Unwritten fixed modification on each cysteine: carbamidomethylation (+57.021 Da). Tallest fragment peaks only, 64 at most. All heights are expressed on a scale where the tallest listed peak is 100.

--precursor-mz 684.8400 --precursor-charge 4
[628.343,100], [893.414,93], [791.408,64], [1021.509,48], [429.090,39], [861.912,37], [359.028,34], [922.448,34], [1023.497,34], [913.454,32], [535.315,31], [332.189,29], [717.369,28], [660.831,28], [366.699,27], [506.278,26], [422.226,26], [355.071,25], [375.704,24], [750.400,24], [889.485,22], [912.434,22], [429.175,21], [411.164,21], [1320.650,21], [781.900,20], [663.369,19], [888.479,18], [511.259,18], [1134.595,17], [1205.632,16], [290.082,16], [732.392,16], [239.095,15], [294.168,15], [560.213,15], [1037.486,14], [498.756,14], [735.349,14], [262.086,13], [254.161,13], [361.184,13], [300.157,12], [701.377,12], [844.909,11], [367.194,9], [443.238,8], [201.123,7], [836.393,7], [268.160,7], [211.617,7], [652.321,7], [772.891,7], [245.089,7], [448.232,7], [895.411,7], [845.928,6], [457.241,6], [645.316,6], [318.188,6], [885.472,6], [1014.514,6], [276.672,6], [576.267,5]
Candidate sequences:
* RHQIQSYTCEIDALKGTNDSLMR - probable
Modified residues: only the fixed ones | Precursor mass error: +6.9 ppm | Neutral mass: 2735.331 Da | Residues the ladder does not order: R1-H2, N18-D19, S20-R23
Assigned peaks: 201.123 [SL internal], 211.617 [b3^2], 262.086 [TC internal], 268.160 [b4^2], 290.082 [CE internal], 294.168 [b2], 300.157 [IDA internal], 332.189 [b5^2], 366.699 [b6-H2O^2], 367.194 [b6-NH3^2], 375.704 [b6^2], 422.226 [b3], 448.232 [b7-H2O^2], 457.241 [b7^2], 498.756 [b8-H2O^2], 506.278 [y4], 511.259 [y9^2], 535.315 [b4], 652.321 [y12-NH3^2], 660.831 [y12^2], 663.369 [b5], 717.369 [y13^2], 732.392 [b6-H2O], 735.349 [y6], 750.400 [b6], 772.891 [y14-H2O^2], 781.900 [y14^2], 836.393 [y7], 861.912 [y15^2], 885.472 [a7], 893.414 [y8], 912.434 [y16^2], 913.454 [b7], 1014.514 [b8], 1021.509 [y9], 1037.486 [y18^2], 1134.595 [y10], 1205.632 [y11], 1320.650 [y12]

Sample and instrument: Sample origin: Homo sapiens. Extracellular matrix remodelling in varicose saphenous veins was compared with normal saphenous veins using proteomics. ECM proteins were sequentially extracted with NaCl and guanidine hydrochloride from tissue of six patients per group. Conditions of this sample: material: saphenous vein tissue; clinical group: varicose vein; extract: 4 M guanidine hydrochloride extract. Fragmentation | HCD.